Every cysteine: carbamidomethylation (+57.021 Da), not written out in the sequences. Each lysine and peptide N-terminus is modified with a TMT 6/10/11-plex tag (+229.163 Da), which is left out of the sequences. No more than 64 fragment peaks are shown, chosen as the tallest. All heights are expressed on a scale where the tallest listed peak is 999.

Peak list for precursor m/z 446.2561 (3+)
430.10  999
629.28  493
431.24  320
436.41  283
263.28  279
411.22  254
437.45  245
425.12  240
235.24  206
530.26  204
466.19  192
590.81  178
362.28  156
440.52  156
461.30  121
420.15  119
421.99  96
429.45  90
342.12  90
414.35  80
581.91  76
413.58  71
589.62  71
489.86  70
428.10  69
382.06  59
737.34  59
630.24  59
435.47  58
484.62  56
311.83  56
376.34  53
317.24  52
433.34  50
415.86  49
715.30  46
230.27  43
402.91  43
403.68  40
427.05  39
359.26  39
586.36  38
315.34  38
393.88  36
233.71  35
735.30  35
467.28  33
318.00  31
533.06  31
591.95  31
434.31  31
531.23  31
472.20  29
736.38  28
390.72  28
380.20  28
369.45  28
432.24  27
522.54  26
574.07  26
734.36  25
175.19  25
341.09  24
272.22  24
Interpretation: ELNERPPPR
Reliability: near certain
Also possible: none found
Modified residues: only the fixed ones; Error: +0.2 ppm; Explained intensity: 13%; Bond coverage: 7 of 8; From protein: Paternally-expressed gene 3 protein (Peg3, Q3URU2); Protein positions: 209-217; Measured neutral mass: 1335.746 Da
Marked peaks: y1 175.19, y2 272.22, b1 359.26, b5++ 436.41, precursor-H2O+++ 440.52, y4 466.19, y4 isotope 467.28, b2 472.20, b3 586.36, b4 715.30

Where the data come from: The sample analysed here came from Mus musculus. Proteolytic enzyme: trypsin. Dissociation method: CID. Fragment m/z values are accurate only to about 0.5.